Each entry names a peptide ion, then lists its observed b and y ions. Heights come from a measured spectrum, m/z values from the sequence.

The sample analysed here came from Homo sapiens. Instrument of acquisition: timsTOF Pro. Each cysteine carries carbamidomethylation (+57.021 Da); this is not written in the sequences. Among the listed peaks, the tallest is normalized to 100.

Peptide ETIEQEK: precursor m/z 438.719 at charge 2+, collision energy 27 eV
231.098 4 b2
276.155 15 y2
344.182 4 b3
404.214 6 y3
473.224 4 b4
533.257 100 y4
601.283 4 b5
646.341 52 y5
747.388 10 y6

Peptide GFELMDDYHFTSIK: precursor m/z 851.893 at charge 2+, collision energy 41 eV
334.140 43 b3
347.229 45 y3
447.224 81 b4
448.277 37 y4
578.264 64 b5
595.345 65 y5
693.291 73 b6
732.404 33 y6
895.467 76 y7
1010.494 56 y8
1108.440 100 b9
1125.521 44 y9
1255.509 54 b10
1256.562 52 y10
1369.646 7 y11

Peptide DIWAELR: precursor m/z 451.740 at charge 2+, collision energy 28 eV
288.203 33 y2
417.246 48 y3
488.283 29 y4
674.362 100 y5
787.446 36 y6

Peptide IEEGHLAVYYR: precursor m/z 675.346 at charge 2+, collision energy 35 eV
243.134 100 b2
566.257 46 b5
600.314 43 y4
671.351 56 y5
679.341 62 b6
784.435 56 y6
849.446 26 b8
921.494 43 y7
978.516 46 y8
1236.601 37 y10

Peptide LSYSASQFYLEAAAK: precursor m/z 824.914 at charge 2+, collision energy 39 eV
360.224 67 y4
602.351 87 y6
765.414 45 y7
912.483 100 y8
1040.541 55 y9
1127.573 56 y10
1198.610 35 y11
1285.642 52 y12
1431.679 15 b13
1448.706 63 y13

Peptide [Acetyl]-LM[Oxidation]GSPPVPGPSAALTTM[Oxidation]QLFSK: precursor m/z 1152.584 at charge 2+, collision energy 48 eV
447.191 88 b4
837.417 43 b8
894.439 71 b9
971.487 69 y8
1078.524 81 b11
1084.571 55 y9
1155.608 100 y10

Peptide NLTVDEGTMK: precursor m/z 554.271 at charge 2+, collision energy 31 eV
379.201 71 y3
428.250 100 b4
436.222 63 y4
565.265 84 y5
680.292 39 y6
779.360 62 y7
830.389 98 b8
880.408 71 y8

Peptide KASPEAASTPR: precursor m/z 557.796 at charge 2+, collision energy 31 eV
287.171 67 b3
531.289 89 y5
602.326 57 y6
731.368 100 y7
828.421 66 y8
843.421 42 b9
915.453 57 y9
986.490 84 y10

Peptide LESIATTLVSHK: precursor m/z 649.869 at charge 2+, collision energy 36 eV
243.134 100 b2
284.172 38 y2
330.166 69 b3
470.272 47 y4
514.287 37 b5
583.356 44 y5
684.404 38 y6
716.383 23 b7
785.452 42 y7
856.489 73 y8
969.573 48 y9
1056.605 67 y10
1185.647 33 y11

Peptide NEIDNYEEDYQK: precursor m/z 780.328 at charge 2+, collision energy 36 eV
244.093 93 b2
275.171 41 y2
357.177 44 b3
438.235 96 y3
472.204 54 b4
553.262 64 y4
586.247 23 b5
682.304 100 y5
749.310 49 b6
811.347 58 y6
878.353 69 b7
974.410 48 y7
1088.453 50 y8
1203.480 27 y9
1316.564 44 y10